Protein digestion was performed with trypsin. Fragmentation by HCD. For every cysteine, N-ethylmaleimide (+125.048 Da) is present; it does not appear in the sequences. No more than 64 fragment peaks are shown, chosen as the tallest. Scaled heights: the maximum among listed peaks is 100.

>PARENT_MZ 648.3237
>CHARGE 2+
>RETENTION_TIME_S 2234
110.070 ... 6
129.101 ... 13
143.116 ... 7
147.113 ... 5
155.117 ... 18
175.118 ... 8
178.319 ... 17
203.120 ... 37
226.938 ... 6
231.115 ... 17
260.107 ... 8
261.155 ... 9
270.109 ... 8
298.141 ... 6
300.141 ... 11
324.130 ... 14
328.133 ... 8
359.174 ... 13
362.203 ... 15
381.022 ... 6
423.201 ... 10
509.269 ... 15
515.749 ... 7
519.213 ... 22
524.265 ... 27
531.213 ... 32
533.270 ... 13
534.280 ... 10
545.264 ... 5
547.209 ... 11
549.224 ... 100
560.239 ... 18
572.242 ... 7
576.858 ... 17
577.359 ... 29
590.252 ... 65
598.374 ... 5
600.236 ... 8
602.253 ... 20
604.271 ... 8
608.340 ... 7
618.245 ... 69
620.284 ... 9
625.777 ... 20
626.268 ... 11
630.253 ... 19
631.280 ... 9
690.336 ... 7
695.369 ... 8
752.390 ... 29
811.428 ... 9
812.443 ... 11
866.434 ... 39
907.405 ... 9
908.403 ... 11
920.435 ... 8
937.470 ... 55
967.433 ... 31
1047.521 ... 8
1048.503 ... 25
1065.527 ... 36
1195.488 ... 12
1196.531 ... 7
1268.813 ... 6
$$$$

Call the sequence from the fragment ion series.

From precursor m/z 648.3237 and charge 2+, the neutral mass comes to 1294.633 Da.

y ladder, read from the C-terminal end, beginning with water plus a proton (19.018):
y1 147.113: +128.095 = K
y2 261.155: +114.042 = N
y3 362.203: +101.048 = T
y4 509.269: +147.066 = F
y5 608.340: +99.071 = V
y6 695.369: +87.029 = S
y7 752.390: +57.021 = G
y8 866.434: +114.044 = N
y9 937.470: +71.036 = A
y10 1065.527: +128.057 = Q
Intact peptide (MH+) less the final y ion: 230.11 = a gap (could be M + V, in either order)

The b ions, taken from the N-terminus, build up from a proton (1.007):
b2 231.115: +230.108 = a gap (could be E + T, or M + V, in either order)
b3 359.174: +128.059 = Q

Sequence with mass gaps: {230.108}QANGSVFTNK.

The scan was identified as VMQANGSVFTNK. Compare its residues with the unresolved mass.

VM accounts for the 230.108 gap (calc. 230.109).
Calculated mass 1294.634 Da; observed 1294.633 Da.

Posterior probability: 99%
Fragment matches:
y1	147.11
y2	261.16
y3	362.20
y4	509.27
y5	608.34
y6	695.37
y7	752.39
y8	866.43
y9	937.47
y10	1065.53
y10++	533.27
b2	231.12
b3	359.17
y1-H2O	129.10
y9-NH3	920.44
y10-H2O	1047.52
y10-NH3	1048.50
y10-H2O++	524.27
a2	203.12